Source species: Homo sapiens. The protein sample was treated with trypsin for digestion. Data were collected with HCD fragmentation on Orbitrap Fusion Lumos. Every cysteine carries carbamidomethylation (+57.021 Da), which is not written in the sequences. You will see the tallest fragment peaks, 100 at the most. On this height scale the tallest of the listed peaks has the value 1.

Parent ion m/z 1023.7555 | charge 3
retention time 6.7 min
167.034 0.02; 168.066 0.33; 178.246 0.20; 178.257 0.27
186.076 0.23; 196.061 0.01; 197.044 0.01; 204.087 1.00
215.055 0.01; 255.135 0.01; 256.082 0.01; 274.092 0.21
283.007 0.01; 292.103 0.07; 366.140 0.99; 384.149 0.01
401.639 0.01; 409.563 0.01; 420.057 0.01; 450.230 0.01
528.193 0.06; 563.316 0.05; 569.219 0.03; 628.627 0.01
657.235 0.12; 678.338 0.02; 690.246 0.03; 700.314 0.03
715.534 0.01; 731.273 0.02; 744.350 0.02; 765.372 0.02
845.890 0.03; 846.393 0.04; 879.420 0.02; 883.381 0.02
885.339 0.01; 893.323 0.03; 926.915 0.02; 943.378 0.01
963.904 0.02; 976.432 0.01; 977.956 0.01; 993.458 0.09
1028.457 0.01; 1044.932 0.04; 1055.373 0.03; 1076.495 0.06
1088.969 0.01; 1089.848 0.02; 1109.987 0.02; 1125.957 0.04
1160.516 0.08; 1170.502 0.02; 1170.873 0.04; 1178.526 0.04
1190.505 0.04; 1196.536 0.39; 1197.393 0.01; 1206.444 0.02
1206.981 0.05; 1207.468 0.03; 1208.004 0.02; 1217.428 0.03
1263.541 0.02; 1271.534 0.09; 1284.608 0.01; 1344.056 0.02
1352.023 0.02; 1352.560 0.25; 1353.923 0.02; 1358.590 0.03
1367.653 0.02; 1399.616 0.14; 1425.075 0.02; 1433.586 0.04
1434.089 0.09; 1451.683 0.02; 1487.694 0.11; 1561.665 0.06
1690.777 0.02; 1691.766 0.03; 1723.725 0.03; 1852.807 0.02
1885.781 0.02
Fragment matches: HexNAc-2H2O 168.066 | HexNAc-H2O 186.076 | HexNAc 204.087 | HexHexNAc 366.140 | y4 450.230 | Hex2HexNAc 528.193 | y5 563.316 | y6 678.338 | Y1(2+) 744.350 | y7 765.372 | Y2(2+) 845.890 | Y2(2+)+i 846.393 | y8 879.420 | Y3(2+) 926.915 | y9-NH3 976.432 | y9 993.458 | Y5(2+) 1088.969 | Y0 1284.608 | Y1 1487.694 | Y2 1690.777 | Y3 1852.807
Peptide: YKNNSDISSTR carrying about 1785 Da of N-glycan of unsettled composition, 0.90